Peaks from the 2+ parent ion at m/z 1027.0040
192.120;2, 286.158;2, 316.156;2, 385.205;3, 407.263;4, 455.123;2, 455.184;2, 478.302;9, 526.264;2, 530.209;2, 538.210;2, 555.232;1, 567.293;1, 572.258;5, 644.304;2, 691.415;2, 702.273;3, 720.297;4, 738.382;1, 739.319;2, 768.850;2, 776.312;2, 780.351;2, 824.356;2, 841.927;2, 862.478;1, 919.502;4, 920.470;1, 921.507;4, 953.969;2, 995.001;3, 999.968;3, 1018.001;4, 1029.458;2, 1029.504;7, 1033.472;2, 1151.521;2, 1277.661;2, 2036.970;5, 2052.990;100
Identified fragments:
ion	m/z
y3 +FIK	407.263
y4 +A	478.302
y6 +NV	691.415
y8 +GN	862.478
y9 +G	919.502
y13	1277.661
b6	572.258
b8 +M[Oxidation]G	776.312
b11 +GSI	1033.472
y19-H2O^2+	953.969
b5-H2O	455.184
b6-NH3	555.232
b7-NH3	702.273
p-CH4SO^2+	995.001
p-H2O^2+	1018.001
p	2052.990
Candidate: AGQDTVM[Oxidation]GGSITGGNNVAFIK - good
PTMs: oxidation on M7
Formula: C86H141N25O31S
Monoisotopic mass: 2051.9946 Da
Mass error: -0.6 ppm
Backbone bonds with an ion: 8 of 20
Specificity: one end was not made by the enzyme
Stretches of unproven order: A1-V6, M7-G8, G9-I11, G14-N15, N16-V17, F19-K21

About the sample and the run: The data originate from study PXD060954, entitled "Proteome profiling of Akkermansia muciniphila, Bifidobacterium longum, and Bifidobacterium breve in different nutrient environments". Organism of origin: Akkermansia muciniphila ATCC BAA-835. Sample conditions: strain: ATCC BAA-835; treatment: monoculture; medium: BHI base medium; material: cell pellet; time: 24 h. The peptides result from digestion with trypsin. Acquired on timsTOF Pro.